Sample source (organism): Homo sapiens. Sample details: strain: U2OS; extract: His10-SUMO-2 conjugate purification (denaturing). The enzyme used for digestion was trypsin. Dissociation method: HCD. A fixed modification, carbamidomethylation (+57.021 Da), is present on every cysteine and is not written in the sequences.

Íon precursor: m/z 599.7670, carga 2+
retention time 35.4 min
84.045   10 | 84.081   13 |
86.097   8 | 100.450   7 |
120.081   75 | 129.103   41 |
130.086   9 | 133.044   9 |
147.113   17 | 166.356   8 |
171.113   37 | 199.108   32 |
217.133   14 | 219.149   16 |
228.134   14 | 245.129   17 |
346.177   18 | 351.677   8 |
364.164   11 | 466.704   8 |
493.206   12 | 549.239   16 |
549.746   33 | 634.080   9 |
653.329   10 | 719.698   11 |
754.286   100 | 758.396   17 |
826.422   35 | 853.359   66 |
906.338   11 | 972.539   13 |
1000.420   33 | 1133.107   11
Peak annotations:
y(1) +K: 147.113
y(3) +CG: 364.164
y(4) +E: 493.206
y(6) +CT: 754.286
y(7) +V: 853.359
y(8) +F: 1000.420
y(9)++ +P: 549.239
b(2) +TP: 199.108
b(3) +F: 346.177
y(1)-H2O: 129.103
y(1)-NH3: 130.086
a(2): 171.113
internal PF-CO: 217.133
internal PF: 245.129
imm. E-H2O: 84.045
imm. K-NH3: 84.081
imm. F: 120.081
imm. C(cam): 133.044
Sequence: TPFVCTECGK, 0.99
Modified residues: only the fixed ones | Molecular formula: C50H79N13O17S2 | Monoisotopic mass: 1197.5158 Da | Bonds covered: 7 of 9 | Neutral mass: 1197.519 Da | Residues whose order the peaks leave open: C5-T6, C8-G9